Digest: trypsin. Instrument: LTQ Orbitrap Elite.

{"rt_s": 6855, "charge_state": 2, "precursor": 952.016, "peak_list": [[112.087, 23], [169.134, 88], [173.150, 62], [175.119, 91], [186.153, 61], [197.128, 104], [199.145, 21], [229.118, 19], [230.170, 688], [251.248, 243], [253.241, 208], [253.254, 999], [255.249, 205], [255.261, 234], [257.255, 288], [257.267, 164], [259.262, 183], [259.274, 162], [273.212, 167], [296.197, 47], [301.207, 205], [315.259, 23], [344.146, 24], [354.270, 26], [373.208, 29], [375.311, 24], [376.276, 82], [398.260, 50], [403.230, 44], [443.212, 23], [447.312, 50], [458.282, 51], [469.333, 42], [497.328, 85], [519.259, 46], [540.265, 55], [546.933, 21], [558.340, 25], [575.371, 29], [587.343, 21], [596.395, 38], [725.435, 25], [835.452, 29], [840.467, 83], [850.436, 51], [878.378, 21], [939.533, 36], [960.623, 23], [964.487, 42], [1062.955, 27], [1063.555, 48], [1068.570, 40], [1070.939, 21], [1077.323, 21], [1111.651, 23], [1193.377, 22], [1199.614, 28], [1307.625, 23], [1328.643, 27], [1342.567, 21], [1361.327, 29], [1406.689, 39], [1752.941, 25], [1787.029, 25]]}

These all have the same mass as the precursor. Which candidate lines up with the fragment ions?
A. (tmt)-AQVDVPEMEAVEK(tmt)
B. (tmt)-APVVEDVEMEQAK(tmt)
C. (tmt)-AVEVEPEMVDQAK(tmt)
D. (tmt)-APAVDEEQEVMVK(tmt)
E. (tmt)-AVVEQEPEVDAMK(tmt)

B, namely (tmt)-APVVEDVEMEQAK(tmt).

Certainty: firm
Identified fragments:
* 376.28 = y1
* 447.31 = y2
* 575.37 = y3
* 835.45 = y5
* 964.49 = y6
* 1063.56 = y7
* 1307.63 = y9
* 1406.69 = y10
* 301.21 = b1
* 398.26 = b2
* 497.33 = b3
* 596.40 = b4
* 725.44 = b5
* 840.47 = b6
* 939.53 = b7
* 1068.57 = b8
* 1199.61 = b9
* 1328.64 = b10
* 558.34 = y3-NH3
* 273.21 = a1
* 469.33 = a3
* 296.20 = internal-PVV
* 344.15 = internal-VED
* 443.21 = internal-VVED
* 540.27 = internal-PVVED
* 230.17 = intact tag